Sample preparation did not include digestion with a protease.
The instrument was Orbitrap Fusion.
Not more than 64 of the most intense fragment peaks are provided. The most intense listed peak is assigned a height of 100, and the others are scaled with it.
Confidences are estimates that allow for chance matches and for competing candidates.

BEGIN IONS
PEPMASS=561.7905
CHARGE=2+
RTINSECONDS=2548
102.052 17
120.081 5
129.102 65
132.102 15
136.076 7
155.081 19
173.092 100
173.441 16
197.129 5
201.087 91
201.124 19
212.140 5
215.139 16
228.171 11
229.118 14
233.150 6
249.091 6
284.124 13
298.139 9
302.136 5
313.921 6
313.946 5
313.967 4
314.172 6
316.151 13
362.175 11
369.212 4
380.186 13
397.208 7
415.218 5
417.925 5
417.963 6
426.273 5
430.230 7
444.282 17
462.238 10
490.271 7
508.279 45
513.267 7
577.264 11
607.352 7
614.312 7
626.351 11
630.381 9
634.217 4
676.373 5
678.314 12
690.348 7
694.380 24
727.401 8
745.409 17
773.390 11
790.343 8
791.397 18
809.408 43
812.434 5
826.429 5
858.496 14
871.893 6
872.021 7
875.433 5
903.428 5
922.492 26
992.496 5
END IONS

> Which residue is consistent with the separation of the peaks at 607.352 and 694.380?
The residue mass of serine (S) is 87.032, which matches the gap of 87.028.

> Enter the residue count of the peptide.
10 residues long.

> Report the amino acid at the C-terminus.
L/I, that is, leucine or isoleucine.

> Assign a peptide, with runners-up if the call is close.
- AEIDSVKM(+15.99)TL, secure

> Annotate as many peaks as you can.
y_1 (132.10), a_2 (173.09), b_2 (201.09), int(ID-CO) (201.12), y_2-H2O (215.14), int(VK) (228.17), int(ID) (229.12), y_2 (233.15), int(M(+15.99)T) (249.09), int(DSV-H2O) (284.12), int(IDS-H2O) (298.14), int(DSV) (302.14), b_3 (314.17), int(IDS) (316.15), y_3-H2O (362.18), y_3 (380.19), int(IDSV) (415.22), int(DSVK) (430.23), y_4-CH4SO (444.28), int(SVKM(+15.99)) (462.24), y_4-H2O (490.27), y_4 (508.28), y_5 (607.35), y_6-CH4SO (630.38), y_6-H2O (676.37), y_6 (694.38), y_7-CH4SO (745.41), y_7-H2O (791.40), y_7 (809.41), b_8-CH4SO (826.43), y_8-CH4SO (858.50), y_8 (922.49)

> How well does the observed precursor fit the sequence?
The calculated m/z equals 561.7892; accordingly, the error equals +2.3 ppm.